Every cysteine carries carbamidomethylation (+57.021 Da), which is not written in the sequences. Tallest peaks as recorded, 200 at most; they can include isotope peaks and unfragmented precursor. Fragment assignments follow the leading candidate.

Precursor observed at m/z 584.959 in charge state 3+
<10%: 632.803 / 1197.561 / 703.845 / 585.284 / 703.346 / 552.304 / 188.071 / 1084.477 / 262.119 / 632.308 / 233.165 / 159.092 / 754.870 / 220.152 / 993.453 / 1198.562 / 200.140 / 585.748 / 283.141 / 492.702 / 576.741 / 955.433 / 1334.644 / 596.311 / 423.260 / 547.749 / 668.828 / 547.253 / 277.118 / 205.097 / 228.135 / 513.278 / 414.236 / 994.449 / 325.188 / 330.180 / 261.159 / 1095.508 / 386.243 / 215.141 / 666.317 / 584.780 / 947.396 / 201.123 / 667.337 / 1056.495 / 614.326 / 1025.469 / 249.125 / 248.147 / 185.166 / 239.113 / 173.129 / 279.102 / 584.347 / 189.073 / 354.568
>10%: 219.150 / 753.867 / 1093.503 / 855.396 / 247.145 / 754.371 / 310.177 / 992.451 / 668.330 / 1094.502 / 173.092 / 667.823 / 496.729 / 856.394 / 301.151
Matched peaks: {"219.15": "a2", "753.87": "y14^2", "1093.50": "y9", "855.40": "y7", "247.15": "b2", "754.37": "y14^2 13C", "310.18": "y2", "992.45": "y8", "668.33": "y12^2 13C", "1094.50": "y9 13C", "173.09": "internal-TA", "667.82": "y12^2", "496.73": "y8^2", "856.39": "y7 13C", "301.15": "internal-TAAG", "703.85": "y13^2 13C", "703.35": "y13^2", "552.30": "y4", "632.31": "y11^2", "754.87": "y14^2 13C2", "220.15": "a2 13C", "993.45": "y8 13C", "1334.64": "y12", "423.26": "y3", "668.83": "y12^2 13C2", "547.25": "y9^2", "994.45": "y8 13C2", "330.18": "b3-H2O", "1095.51": "y9 13C2", "215.14": "internal-IT", "201.12": "internal-VT", "667.34": "y5", "248.15": "b2 13C", "239.11": "internal-TH", "173.13": "internal-VT-CO"}
Leading candidate: FVTAAGITHGMDELYK
Assignment confidence: 99%
Monoisotopic mass: 1751.8553 Da
Intensity explained: 70%
Backbone bonds with an ion: 11 of 15
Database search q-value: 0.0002
Precursor neutral mass: 1751.855 Da
Residues whose order the peaks leave open: F1-V2, G6-I7, G10-M11, Y15-K16

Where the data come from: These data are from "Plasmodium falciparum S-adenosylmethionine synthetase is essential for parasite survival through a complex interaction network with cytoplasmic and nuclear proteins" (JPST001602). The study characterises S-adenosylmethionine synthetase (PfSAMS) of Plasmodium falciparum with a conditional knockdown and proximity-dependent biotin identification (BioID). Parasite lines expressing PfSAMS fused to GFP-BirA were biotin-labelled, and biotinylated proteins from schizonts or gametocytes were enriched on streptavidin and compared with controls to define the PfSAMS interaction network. Sample details: organism: Plasmodium falciparum; strain: NF54; extract: streptavidin pull-down of biotinylated proteins; method: nanoLC-MS/MS Orbitrap Exploris 480 DDA positive mode. Proteins were cut into peptides with trypsin. Fragment ions were generated by HCD.